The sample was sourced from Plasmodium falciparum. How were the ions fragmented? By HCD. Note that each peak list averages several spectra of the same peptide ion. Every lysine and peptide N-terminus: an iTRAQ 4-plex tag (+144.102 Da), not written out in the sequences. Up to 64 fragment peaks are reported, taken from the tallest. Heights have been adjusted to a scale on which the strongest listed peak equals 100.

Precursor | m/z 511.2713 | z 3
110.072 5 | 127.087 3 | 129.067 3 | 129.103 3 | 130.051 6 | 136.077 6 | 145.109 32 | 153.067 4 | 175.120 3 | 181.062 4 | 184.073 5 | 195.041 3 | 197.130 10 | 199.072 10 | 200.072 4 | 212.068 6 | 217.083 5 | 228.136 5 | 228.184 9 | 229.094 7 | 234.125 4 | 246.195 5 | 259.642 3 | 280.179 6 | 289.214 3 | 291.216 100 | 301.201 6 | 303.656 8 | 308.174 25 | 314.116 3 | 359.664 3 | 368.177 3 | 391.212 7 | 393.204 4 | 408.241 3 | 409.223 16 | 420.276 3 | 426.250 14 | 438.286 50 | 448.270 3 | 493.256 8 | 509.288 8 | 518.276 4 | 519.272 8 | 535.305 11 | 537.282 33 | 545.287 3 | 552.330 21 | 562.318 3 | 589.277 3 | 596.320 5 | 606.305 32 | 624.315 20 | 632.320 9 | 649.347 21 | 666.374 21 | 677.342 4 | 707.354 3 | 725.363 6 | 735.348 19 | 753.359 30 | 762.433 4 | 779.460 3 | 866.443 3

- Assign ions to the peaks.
  y1 = 291.22; y2 = 438.29; b3 = 537.28; tag ion = 145.11; b4-H2O = 606.31; b5 = 753.36; b1 = 308.17; y3 = 552.33; y4 = 666.37; y4-NH3 = 649.35; b4 = 624.32; b5-H2O = 735.35; b2 = 409.22; y3-NH3 = 535.31; internal SE-H2O = 199.07; b3-H2O = 519.27; a3 = 509.29; b2-H2O = 391.21; internal NN = 229.09; a1 = 280.18; a5 = 725.36; immonium Y = 136.08; internal SE = 217.08; internal IN = 228.14; a4 = 596.32; y5-NH3 = 762.43; b6 = 866.44; y2-H2O = 420.28; y5 = 779.46

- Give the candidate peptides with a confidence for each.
  YTQSEINNFK
Posterior probability: 99%
Alternative assignments: n/a

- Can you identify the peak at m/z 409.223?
  m/z 409.223 is due to b2, that is, the first 2 residues (YT), charge 1+.

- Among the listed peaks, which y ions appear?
  y1, y2, y3, y4 and y5.

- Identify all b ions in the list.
  b1, b2, b3, b4, b5 and b6.